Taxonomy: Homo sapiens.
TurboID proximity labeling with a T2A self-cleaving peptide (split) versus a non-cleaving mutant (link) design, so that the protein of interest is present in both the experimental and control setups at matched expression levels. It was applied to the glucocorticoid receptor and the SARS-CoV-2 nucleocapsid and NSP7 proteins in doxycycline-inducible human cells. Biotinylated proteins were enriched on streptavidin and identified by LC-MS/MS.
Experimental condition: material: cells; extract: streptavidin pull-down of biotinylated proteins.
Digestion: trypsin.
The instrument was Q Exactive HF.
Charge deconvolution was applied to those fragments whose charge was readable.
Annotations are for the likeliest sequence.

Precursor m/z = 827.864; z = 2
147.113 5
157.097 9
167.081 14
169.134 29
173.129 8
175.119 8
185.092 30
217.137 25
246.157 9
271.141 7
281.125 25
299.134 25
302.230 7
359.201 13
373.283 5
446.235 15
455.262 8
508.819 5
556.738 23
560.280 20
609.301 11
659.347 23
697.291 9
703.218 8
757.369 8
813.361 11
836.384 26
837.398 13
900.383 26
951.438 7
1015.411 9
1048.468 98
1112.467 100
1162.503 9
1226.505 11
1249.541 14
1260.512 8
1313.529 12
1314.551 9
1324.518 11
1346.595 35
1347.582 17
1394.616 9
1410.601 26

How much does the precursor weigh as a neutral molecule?
In daltons, 1653.713, from (m/z − 1.00728) × 2.

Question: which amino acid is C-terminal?
R (arginine).

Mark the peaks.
{"y1": 175.12, "a2": 217.14, "int(PSN-H2O)": 281.13, "int(PSN)": 299.13, "y3": 359.20, "y4": 446.24, "y10²⁺": 556.74, "y5": 609.30, "y13-NH3²⁺": 697.29, "y7": 813.36, "y8-CH4SO": 836.38, "y8": 900.38, "y9": 1015.41, "y10-CH4SO": 1048.47, "y10": 1112.47, "y11": 1226.51, "y12-CH4SO": 1249.54, "y12": 1313.53, "y13-CH4SO": 1346.60, "y13": 1410.60}

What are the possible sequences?
LMPSNPDSGM[+15.9949]YSPSR
How sure: 99%
Lower-ranked matches: none in contention

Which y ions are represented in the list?
y1, y3, y4, y5, y7, y8, y9, y10, y11, y12 and y13.

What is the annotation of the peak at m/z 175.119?
Peak m/z 175.119 -> y1: the last residue (R), charge 1+.

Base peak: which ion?
m/z 1112.467, ion y10, the last 10 residues (PDSGMYSPSR), charge 1+.

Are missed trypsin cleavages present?
Missed sites: 0.